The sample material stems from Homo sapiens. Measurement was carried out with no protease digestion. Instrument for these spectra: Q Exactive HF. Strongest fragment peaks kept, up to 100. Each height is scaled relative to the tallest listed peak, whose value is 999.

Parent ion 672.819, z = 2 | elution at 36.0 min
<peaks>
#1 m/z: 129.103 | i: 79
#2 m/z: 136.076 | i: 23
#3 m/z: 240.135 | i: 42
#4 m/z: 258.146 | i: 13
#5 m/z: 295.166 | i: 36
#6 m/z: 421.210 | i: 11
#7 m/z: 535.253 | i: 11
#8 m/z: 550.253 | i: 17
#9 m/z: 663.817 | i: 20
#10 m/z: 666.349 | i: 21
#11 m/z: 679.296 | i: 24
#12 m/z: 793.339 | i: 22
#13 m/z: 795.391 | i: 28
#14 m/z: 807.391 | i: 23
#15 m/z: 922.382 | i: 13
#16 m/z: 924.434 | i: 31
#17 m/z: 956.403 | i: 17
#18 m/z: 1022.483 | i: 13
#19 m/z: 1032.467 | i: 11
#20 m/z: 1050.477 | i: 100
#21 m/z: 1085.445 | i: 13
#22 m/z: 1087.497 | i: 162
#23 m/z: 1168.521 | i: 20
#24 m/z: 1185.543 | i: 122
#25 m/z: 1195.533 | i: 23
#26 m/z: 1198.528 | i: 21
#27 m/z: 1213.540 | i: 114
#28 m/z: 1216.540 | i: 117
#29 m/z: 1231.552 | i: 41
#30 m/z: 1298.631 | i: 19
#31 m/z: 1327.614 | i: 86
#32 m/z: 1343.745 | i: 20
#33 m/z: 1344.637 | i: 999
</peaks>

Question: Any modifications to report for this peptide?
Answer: No, nothing to report.

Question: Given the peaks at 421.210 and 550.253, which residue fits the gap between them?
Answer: A gap of 129.043 fits glutamate (E), residue mass 129.043.

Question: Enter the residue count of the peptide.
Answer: Number of residues: 11.

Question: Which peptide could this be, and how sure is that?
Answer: KEYEEKGGEYL
Match confidence: almost certain

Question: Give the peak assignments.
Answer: 1344.637 [p] | 1087.497 [y9] | 1185.543 [a10] | 1216.540 [y10] | 1213.540 [b10] | 1050.477 [b9] | 240.135 [b2-H2O] | 295.166 [y2] | 924.434 [y8] | 795.391 [y7] | 679.296 [b5] | 807.391 [b6] | 1195.533 [b10-H2O] | 136.076 [Imm-Y] | 1198.528 [y10-H2O] | 666.349 [y6] | 663.817 [p-H2O 2+] | 550.253 [b4] | 258.146 [b2] | 1022.483 [a9] | 535.253 [y9-H2O 2+] | 1032.467 [b9-H2O] | 421.210 [b3]

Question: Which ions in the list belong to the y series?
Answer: y2, y6, y7, y8, y9 and y10.

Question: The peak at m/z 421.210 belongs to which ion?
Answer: m/z 421.210 is b3: the first 3 residues (KEY), charge 1+.